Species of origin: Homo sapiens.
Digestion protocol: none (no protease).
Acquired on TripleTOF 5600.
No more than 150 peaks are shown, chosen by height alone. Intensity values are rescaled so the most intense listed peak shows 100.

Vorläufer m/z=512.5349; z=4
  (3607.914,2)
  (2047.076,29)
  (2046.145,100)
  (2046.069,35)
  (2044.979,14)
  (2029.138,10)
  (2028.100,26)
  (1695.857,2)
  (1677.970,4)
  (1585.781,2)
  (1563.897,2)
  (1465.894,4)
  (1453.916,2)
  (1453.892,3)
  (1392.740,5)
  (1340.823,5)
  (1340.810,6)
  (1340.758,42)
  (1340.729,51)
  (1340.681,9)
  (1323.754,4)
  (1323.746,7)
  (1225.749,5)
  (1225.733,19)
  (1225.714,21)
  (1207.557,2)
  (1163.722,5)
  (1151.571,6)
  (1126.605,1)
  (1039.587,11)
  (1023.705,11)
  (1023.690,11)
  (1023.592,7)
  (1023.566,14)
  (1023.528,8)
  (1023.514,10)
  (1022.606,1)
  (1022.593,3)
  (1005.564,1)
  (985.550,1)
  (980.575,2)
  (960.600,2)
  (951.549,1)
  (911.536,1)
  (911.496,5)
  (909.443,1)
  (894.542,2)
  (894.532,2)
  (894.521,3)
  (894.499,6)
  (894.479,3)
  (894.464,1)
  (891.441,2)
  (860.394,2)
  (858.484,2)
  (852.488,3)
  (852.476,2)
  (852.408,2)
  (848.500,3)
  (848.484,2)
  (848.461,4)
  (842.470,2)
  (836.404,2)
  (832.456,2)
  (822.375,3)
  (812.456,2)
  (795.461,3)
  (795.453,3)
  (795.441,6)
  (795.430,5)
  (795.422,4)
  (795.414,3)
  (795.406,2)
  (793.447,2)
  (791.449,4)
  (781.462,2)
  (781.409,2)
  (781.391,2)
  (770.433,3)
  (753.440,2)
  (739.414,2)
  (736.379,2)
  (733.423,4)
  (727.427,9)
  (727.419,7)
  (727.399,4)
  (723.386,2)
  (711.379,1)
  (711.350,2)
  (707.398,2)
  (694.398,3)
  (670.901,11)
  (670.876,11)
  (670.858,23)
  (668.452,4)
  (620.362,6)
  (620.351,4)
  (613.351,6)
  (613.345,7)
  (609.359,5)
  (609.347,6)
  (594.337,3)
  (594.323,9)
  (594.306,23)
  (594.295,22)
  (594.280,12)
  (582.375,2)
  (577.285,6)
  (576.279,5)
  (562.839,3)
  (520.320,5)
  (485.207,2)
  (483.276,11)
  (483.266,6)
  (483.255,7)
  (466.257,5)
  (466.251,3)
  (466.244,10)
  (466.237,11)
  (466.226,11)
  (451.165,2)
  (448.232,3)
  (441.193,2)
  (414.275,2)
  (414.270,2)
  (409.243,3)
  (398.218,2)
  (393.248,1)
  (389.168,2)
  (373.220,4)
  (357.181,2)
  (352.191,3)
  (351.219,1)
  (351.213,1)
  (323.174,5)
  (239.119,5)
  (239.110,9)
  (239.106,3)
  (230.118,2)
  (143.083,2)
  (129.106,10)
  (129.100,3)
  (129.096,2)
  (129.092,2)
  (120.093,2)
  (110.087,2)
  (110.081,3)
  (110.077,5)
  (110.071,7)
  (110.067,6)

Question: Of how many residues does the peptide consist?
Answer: Length: 17 residues.

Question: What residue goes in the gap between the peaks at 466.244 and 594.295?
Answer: Gap 128.051: glutamine (Q), residue mass 128.059.

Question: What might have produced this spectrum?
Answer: HTLNQIDSVKVWPRRPT (99%)

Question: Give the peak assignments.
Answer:
1340.729,y11
594.295,b5
1225.714,y10
670.876,y11^2+
466.244,b4
239.110,b2
110.071,imm(H)
727.419,y12^2+
613.351,y10^2+
609.347,y5-17
894.499,y7-17
520.320,y8^2+
795.430,y6-17
576.279,b5-18
791.449,y13^2+
373.220,y3
848.461,y14^2+
409.243,y10^3+
1022.593,y8-17
448.232,b4-18
352.191,b3
414.270,int SVKV
398.218,y6-17^2+
891.441,b8-18
812.456,y6
1563.897,y13-18
711.379,b12^2+
911.536,y7
909.443,b8

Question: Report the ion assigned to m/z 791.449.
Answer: It is y13^2+ at m/z 791.449: the last 13 residues (QIDSVKVWPRRPT), charge 2+.

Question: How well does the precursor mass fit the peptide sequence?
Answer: Referenced to the computed m/z of 512.5353, the error is -0.9 ppm.

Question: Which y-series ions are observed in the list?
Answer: y3, y6, y7, y8, y10, y11, y12, y13 and y14.

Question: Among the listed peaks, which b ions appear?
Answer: b2, b3, b4, b5, b8 and b12.